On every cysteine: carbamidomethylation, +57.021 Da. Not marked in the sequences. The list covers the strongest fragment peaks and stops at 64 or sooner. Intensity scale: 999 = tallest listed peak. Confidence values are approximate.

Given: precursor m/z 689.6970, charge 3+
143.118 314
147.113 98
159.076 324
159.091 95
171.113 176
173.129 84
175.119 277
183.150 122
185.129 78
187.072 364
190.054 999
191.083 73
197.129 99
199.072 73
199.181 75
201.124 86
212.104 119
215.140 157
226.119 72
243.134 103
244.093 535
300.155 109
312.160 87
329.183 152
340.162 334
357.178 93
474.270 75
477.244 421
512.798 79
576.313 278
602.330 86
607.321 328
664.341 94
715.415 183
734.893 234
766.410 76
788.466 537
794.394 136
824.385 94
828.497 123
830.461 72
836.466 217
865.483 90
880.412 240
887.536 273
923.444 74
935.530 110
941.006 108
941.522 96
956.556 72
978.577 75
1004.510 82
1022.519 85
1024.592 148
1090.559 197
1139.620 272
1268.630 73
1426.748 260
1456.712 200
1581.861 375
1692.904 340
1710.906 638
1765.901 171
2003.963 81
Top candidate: DAGIELSEIDHVVLVGGSTR
How sure: 0.99
Runners-up: none in contention
Modifications: none
Molecular formula: C88H147N25O32
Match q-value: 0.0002
Protein: Chaperone protein DnaK (dnaK1, A0ABY3Z805)
Protein positions: 296-315
Species: Streptomyces rimosus
Observed mass: 2066.069 Da
Annotation:
1710.906	y16
788.466	y8
244.093	b3
477.244	y5
1581.861	y15
187.072	b2
1692.904	y16-18
159.076	a2
143.118	int. GI-28
576.313	y6
175.119	y1
887.536	y9
1139.620	y11
734.893	y14^2
171.113	int. GI
215.140	int. IE-28
329.183	a4
1024.592	y10
300.155	int. GIE
941.006	y18^2
243.134	int. IE
357.178	b4
201.124	int. LS
173.129	int. LS-28
512.798	y10^2

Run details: The biological material was derived from Streptomyces rimosus subsp. rimosus. Recorded for this sample: material: cells. For digestion, trypsin was used. MS/MS acquired on Q Exactive HF. Multiply charged fragments may be listed at their singly charged m/z, since the data were charge-deconvoluted.